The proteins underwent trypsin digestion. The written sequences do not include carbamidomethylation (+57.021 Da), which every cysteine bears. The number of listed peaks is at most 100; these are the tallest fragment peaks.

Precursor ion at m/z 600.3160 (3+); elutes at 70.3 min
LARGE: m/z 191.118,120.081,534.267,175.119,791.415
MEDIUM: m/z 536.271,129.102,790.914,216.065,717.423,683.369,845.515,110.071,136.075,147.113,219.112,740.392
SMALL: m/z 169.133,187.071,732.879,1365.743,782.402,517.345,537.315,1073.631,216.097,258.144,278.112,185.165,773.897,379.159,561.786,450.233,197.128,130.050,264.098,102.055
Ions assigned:
  175.119 y1
  517.345 y4
  717.423 y6
  845.515 y7
  1073.631 y9
  537.315 y9^2+
  1365.743 y11
  683.369 y11^2+
  740.392 y12^2+
  790.914 y13^2+
  219.112 b2
  782.402 y13-NH3^2+
  191.118 a2
  216.097 internal TN
  278.112 internal NY
  379.159 internal TNY
  102.055 immonium E
  120.081 immonium F
  136.075 immonium Y
  791.415 y13^2+ isotope
Likeliest peptide: AFTNYEEVKAETIKR
Confidence: firm
Theoretical neutral mass: 1797.9261 Da | Backbone bonds with an ion: 8 of 14 | Precursor neutral mass: 1797.926 Da | Order not shown by the fragments: A1-F2, Y5-E6, E7-V8, A10-E11, T12-K14